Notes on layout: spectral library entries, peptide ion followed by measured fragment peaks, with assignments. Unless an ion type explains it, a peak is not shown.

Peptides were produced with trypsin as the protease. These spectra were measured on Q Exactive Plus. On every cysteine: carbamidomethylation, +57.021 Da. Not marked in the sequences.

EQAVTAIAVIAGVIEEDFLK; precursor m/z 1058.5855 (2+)
240.098	245	b2-H2O
258.108	228	b2
311.135	872	b3-H2O
329.144	247	b3
522.290	126	y4
600.302	185	b6
651.329	187	y5
766.406	141	b8-H2O
780.375	239	y6
784.416	173	b8
893.461	152	y7
1049.545	907	y9
1120.593	738	y10
1233.670	938	y11
1332.750	755	y12
1403.788	999	y13
1516.864	569	y14
1688.929	447	y16
Estimated confidence: 99%

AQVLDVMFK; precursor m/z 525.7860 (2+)
84.045	52	immonium Q-NH3
84.081	67	immonium K-NH3
86.097	581	immonium L/I
104.053	68	immonium M
120.081	274	immonium F
129.102	171	y1-H2O
147.112	158	y1
183.076	454	b2-NH3
200.103	999	b2
279.115	51	int(MF)
294.181	369	y2
299.170	112	b3
328.187	319	int(VLD)
346.141	118	int(DVM)
425.219	241	y3
427.252	64	int(VLDV)
459.228	44	int(LDVM)
639.314	215	y5
752.399	367	y6
851.469	466	y7
962.500	69	y8-NH3
Estimated confidence: 99%

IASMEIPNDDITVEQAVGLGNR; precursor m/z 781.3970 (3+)
175.119	163	y1
185.129	80	b2
201.123	325	int(TV)
243.134	91	int(EI)
327.128	137	int(PND)
346.182	443	y3
348.122	268	int(SME)
442.155	341	int(PNDD)
516.288	999	y5
532.245	423	b5
555.236	138	int(PNDDI)
615.356	558	y6
645.325	134	b6
686.391	612	y7
814.458	327	y8
943.499	652	y9
1042.556	98	y10
1143.612	299	y11
Estimated confidence: 99%

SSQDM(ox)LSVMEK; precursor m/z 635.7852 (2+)
101.071	782	immonium Q
102.055	132	immonium E
104.053	77	immonium M
129.102	392	y1-H2O
130.086	361	y1-NH3
147.077	404	a2
147.113	645	y1
157.061	80	b2-H2O
175.071	252	b2
244.092	122	int(QD)
258.144	472	y2-H2O
261.091	92	int(ME)
261.124	94	int(M(ox)L)
263.069	81	int(DM(ox))
276.155	455	y2
285.117	89	b3-H2O
407.195	693	y3
418.155	98	b4
506.260	339	y4
593.296	999	y5
706.376	586	y6
789.414	306	y7-CH4SO
853.412	271	y7
904.439	479	y8-CH4SO
968.444	637	y8
1032.495	93	y9-CH4SO
Estimated confidence: 99%